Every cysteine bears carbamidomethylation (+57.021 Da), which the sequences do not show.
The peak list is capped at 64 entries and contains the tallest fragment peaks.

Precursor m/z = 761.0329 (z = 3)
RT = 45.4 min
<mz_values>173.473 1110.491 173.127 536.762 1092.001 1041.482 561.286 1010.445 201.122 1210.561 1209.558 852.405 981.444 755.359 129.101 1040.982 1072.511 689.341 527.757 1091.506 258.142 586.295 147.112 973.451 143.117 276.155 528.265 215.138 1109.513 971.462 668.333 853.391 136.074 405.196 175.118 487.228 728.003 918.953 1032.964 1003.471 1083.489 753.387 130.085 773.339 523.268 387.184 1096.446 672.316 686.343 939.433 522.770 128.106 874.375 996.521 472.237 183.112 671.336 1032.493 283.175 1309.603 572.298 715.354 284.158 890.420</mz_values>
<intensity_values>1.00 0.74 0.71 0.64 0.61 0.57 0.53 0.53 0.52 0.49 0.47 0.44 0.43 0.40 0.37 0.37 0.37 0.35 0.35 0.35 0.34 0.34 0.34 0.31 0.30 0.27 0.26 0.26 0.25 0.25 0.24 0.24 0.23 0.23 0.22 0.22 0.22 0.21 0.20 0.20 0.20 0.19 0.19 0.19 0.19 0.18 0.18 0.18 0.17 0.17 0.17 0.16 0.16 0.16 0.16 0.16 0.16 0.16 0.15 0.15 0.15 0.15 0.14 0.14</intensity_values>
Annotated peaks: 147.112 is y1 +K, 276.155 is y2 +E, 405.196 is y3 +E, 561.286 is y5 +GV, 689.341 is y6 +Q, 852.405 is y7 +Y, 981.444 is y8 +E, 1110.491 is y9 +E, 1209.558 is y10 +V, 918.953 is y15^2, 1040.982 is y17^2 +ED, 1091.506 is y18^2 +T, 728.003 is y18^3, 201.122 is b2 +VT, 973.451 is b8, 487.228 is b8^2, 1072.511 is b9 +V, 536.762 is b9^2, 586.295 is b10^2 +V, 1003.471 is b17^2, 129.101 is y1-H2O, 130.085 is y1-NH3, 258.142 is y2-H2O, 387.184 is y3-H2O, 671.336 is y6-H2O, 672.316 is y6-NH3, 183.112 is b2-H2O, 527.757 is b9-H2O^2, 173.127 is a2, 755.359 is prec-NH3^3, 136.074 is immonium Y, 1041.482 is y17^2 isotope, 1092.001 is y18^2 isotope, 1210.561 is y10 isotope
Proposed sequence: VTEDERDKVVEEYQGVEEK [very strong, 99%]
Calculated mass: 2280.0758 Da; Precursor error: +0.5 ppm; Explained intensity: 64%; Protein's organism: Labeo rohita; Precursor neutral mass: 2280.077 Da; Residues the ladder does not order: E3-D4, E5-K8, G15-V16

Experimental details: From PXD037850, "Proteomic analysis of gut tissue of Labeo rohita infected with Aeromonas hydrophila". Organism: Labeo rohita. Sample details: material: intestine tissue; treatment: vehicle (PBS injection); time: 48 hours post infection. Digestion enzyme: trypsin. Instrument: Orbitrap Fusion; fragmentation: HCD.